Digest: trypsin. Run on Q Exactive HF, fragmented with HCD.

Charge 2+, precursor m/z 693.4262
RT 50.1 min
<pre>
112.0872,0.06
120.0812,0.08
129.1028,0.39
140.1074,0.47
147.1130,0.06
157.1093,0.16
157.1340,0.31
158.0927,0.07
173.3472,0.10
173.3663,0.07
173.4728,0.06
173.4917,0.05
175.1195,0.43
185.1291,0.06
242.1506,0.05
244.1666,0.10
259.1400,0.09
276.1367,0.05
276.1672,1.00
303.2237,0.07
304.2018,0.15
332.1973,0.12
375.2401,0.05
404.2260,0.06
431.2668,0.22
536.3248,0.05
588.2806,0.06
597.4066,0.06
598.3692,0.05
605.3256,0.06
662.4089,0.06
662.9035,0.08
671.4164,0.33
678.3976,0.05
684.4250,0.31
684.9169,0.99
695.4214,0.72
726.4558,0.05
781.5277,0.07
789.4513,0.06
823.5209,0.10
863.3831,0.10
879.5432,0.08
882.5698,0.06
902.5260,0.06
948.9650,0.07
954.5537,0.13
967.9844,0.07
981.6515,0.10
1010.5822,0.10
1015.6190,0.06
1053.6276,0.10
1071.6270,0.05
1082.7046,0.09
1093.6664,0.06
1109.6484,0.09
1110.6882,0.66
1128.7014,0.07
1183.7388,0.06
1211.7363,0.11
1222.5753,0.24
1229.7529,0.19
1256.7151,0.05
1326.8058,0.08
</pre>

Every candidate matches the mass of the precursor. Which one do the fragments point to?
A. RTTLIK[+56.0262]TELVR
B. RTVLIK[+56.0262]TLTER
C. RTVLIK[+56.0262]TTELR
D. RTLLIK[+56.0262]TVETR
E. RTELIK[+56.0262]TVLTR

Answer: D
Count the b and y ions that match: 4 for A, 6 for B, 4 for C, 14 for D and 6 for E.

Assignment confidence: 0.90
Identified fragments: 112.0872: imm. R-NH3, 157.1093: y1-H2O+, 158.0927: y1-NH3+, 175.1195: y1+, 259.1400: y2-NH3+, 276.1672: y2+, 597.4066: b5+, 605.3256: y5+, 684.4250: p-H2O++, 684.9169: p-NH3++, 781.5277: b6+, 789.4513: y6+, 882.5698: b7+, 902.5260: y7+, 981.6515: b8+, 1015.6190: y8+, 1093.6664: b9-NH3+, 1110.6882: b9+, 1128.7014: y9+, 1183.7388: a10+, 1211.7363: b10+, 1229.7529: y10+